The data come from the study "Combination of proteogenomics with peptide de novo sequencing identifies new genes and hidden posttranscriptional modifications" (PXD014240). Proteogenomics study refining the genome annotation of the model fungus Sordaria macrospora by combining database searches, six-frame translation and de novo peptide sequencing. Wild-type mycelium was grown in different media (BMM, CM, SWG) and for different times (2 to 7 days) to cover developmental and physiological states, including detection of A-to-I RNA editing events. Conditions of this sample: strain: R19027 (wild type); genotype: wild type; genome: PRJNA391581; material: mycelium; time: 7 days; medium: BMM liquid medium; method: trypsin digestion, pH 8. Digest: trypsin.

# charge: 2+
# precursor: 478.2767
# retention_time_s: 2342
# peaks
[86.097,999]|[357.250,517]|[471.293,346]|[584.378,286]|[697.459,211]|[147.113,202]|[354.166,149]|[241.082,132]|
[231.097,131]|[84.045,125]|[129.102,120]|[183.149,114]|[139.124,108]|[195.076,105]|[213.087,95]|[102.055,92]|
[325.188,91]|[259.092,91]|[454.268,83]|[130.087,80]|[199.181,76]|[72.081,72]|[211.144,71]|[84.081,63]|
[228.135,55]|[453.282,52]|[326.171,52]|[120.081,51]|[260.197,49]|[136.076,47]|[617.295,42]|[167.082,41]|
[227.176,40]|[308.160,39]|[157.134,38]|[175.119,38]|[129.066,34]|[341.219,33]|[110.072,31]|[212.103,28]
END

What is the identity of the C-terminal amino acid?
Lysine, written K.

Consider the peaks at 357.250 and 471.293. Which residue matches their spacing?
The separation is 114.043, consistent with asparagine (N) at residue mass 114.043.

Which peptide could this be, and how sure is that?
EELLNPIK [99%]

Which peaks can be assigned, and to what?
- 86.10: imm. L/I
- 357.25: y(3)
- 471.29: y(4)
- 584.38: y(5)
- 697.46: y(6)
- 147.11: y(1)
- 354.17: b(3)-H2O
- 241.08: b(2)-H2O
- 231.10: a(2)
- 84.05: imm. E-H2O
- 129.10: y(1)-H2O
- 183.15: int. PI-CO
- 102.06: a(1)
- 325.19: int. LNP
- 259.09: b(2)
- 454.27: y(4)-NH3
- 130.09: y(1)-NH3
- 199.18: int. LL-CO
- 211.14: int. PI
- 84.08: imm. K-NH3
- 228.14: int. LN
- 453.28: y(4)-H2O
- 260.20: y(2)
- 227.18: int. LL
- 341.22: int. LLN
- 212.10: int. NP